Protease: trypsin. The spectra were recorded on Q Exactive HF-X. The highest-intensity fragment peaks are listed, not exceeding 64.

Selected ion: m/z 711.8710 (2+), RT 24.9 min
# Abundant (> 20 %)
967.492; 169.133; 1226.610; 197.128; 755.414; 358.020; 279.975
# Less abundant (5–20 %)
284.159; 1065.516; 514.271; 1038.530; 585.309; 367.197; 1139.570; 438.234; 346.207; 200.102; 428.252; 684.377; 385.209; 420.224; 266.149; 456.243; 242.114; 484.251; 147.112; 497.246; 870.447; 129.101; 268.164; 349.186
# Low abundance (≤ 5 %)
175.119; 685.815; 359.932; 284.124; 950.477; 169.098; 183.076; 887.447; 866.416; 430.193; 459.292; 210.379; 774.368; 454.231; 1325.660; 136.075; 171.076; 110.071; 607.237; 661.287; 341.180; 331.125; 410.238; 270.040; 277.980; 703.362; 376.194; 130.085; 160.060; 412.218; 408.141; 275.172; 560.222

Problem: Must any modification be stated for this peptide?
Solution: None.

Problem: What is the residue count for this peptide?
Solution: 14 residues in total.

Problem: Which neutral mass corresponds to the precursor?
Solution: From (m/z − 1.00728) × 2 we get 1421.727 Da.

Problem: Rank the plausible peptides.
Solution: PVSTAPDAVAPQNR
ID confidence: 99%

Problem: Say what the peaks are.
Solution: y9 967.49, a2 169.13, y12 1226.61, b2 197.13, y7 755.41, b3 284.16, y4 514.27, y10 1038.53, y5 585.31, b4-H2O 367.20, y11 1139.57, b5-H2O 438.23, a5 428.25, y6 684.38, b4 385.21, b3-H2O 266.15, b5 456.24, y9²⁺ 484.25, y4-NH3 497.25, y8 870.45, int VAP 268.16, y1 175.12, int APD 284.12, int AP 169.10, int PDAVA 454.23, precursor-NH3²⁺ 703.36